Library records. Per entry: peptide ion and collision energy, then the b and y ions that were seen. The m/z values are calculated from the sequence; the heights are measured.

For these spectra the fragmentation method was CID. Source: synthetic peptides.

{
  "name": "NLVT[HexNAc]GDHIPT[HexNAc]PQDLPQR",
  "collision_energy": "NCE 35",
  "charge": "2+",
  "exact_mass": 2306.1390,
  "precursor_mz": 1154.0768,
  "masses": [400.2303, 513.3143, 628.3413, 853.4526, 940.4371, 1053.5211, 1254.6324, 1367.7166, 1454.7009, 1504.7754, 1794.8392],
  "heights": [300, 2100, 200, 1000, 200, 10000, 3799, 200, 200, 500, 500],
  "ion": ["y3", "y4", "y5", "y7", "b7", "b8", "y9", "y10", "b10", "y11", "b13"]
}

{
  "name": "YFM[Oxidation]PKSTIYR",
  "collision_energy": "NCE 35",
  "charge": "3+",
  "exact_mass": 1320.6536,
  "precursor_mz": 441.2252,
  "masses": [226.1368, 311.1390, 320.1767, 338.1823, 342.1647, 384.2242, 432.7505, 451.2664, 458.1744, 492.7466, 506.2682, 552.3140, 579.8024, 639.3461, 683.3221, 864.4938],
  "heights": [300, 1300, 100, 900, 300, 400, 4399, 500, 600, 100, 10000, 400, 4399, 600, 100, 200],
  "ion": ["y3^2", "b2", "y5^2", "y2", "b5^2", "y6^2", "y7^2", "y3", "b3", "b8^2", "y8^2", "y4", "y9^2", "y5", "b5", "y7"]
}

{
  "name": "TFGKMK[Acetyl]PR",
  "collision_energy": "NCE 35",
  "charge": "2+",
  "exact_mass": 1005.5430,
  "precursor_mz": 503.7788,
  "masses": [175.1190, 217.6235, 249.1234, 272.1717, 306.1448, 351.2100, 379.7207, 416.7229, 434.2398, 442.2773, 453.2549, 565.2803, 573.3177, 701.4127, 735.3858, 758.4341, 832.4386],
  "heights": [500, 100, 1400, 1700, 600, 800, 9399, 500, 800, 3201, 2900, 1100, 10000, 1000, 1100, 8198, 100],
  "ion": ["y1", "b4^2", "b2", "y2", "b3", "y5^2", "y6^2", "b7^2", "b4", "y3", "y7^2", "b5", "y4", "y5", "b6", "y6", "b7"]
}

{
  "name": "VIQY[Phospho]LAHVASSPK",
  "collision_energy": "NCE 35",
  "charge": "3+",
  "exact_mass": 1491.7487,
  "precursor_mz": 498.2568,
  "masses": [213.1598, 341.2183, 398.7192, 453.2177, 455.2613, 489.2667, 576.7761, 588.3351, 640.8054, 697.3320],
  "heights": [700, 200, 200, 200, 100, 400, 1899, 100, 10000, 800],
  "ion": ["b2", "b3", "y8^2", "b7^2", "y9^2", "y5", "y10^2", "y6", "y11^2", "b5"]
}

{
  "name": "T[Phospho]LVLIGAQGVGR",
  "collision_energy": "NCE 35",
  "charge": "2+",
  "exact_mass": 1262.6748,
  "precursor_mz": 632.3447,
  "masses": [232.1404, 295.1053, 331.2088, 388.2303, 394.1738, 435.7614, 485.2956, 507.2578, 516.2889, 587.3260, 620.3419, 644.3475, 677.3633, 748.4005, 757.4315, 870.5156, 876.4590, 933.4805, 969.5840, 1032.5490, 1089.5704],
  "heights": [1600, 300, 400, 2200, 5400, 100, 400, 900, 800, 1000, 5098, 10000, 100, 200, 3000, 6699, 400, 100, 600, 600, 100],
  "ion": ["y2", "b2", "y3", "y4", "b3", "y9^2", "y10^2", "b4", "y5", "y6", "b5", "y7", "b6", "b7", "y8", "y9", "b8", "b9", "y10", "b10", "b11"]
}